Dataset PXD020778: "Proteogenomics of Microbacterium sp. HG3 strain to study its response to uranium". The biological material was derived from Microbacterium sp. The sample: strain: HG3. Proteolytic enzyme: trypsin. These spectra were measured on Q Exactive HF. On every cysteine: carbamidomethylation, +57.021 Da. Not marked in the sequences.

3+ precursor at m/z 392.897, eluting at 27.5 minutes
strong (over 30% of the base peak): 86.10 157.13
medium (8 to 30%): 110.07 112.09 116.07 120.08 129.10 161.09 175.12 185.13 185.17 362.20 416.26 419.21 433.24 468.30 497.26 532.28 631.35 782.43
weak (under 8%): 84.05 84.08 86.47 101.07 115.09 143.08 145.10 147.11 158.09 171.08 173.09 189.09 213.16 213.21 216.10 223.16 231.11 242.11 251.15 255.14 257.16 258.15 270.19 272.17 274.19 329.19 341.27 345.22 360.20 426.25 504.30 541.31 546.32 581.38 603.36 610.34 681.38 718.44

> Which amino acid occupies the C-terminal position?
Lysine, symbol K.

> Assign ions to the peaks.
y1+ +K (147.11), y3+ +SQ (362.20), y4+ +A (433.24), y5+ +I (546.32), b3+ +FRD (419.21), b4+ +L (532.28), b5+ +V (631.35), y1-H2O+ (129.10), y2-H2O+ (257.16), y2-NH3+ (258.15), y3-NH3++ (173.09), a5+ (603.36), imm(Q-NH3) (84.05), imm(K-NH3) (84.08), imm(L/I) (86.10), imm(Q) (101.07), imm(R-NH3) (112.09), imm(F) (120.08)

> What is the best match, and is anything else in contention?
FRDLVIASQK, probability 0.99
Probably mixed in: AILVTAIHNAR, 3+, precursor 393.57. Ions: y1+ (175.12), b2+ (185.13), y3+ (360.20), y4+ (497.26), y5+ (610.34), y6+ (681.38), y7+ (782.43)